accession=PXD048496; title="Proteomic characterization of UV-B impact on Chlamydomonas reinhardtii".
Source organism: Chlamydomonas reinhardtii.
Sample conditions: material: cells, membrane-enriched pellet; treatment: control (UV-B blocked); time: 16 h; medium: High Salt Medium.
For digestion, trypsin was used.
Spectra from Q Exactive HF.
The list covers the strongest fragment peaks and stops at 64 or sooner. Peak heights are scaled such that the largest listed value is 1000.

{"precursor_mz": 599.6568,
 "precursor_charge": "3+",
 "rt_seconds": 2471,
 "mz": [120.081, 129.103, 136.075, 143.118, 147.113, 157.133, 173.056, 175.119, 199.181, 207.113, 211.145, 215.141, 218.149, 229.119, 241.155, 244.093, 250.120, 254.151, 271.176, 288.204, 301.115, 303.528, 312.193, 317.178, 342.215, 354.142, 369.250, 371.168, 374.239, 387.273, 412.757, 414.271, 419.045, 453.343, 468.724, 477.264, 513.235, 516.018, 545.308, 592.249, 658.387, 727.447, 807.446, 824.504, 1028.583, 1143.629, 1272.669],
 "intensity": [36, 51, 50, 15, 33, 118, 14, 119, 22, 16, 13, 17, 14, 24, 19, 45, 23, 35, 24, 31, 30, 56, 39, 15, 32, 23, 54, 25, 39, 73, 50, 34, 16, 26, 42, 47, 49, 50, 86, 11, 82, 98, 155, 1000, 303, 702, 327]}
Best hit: AIANGQVDGFPPKDVLR
Reliability: fairly high
Elemental formula: C80H129N23O24; Mass error: -5.3 ppm; Matched intensity: 62%; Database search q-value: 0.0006; Protein: Elongation factor 3 (CHLRE_04g222700v5, A8ISZ1); Observed mass: 1795.949 Da; Residues the ladder does not order: A1-V7, G9-F10, P12-D14
Identified fragments:
y1: 175.119
y2: 288.204
y3: 387.273
y6: 727.447
y7: 824.504
y7++: 412.757
y9: 1028.583
y10: 1143.629
y2-NH3: 271.176
a2: 157.133
int(DG): 173.056
int(ANGQ): 371.168
imm(F): 120.081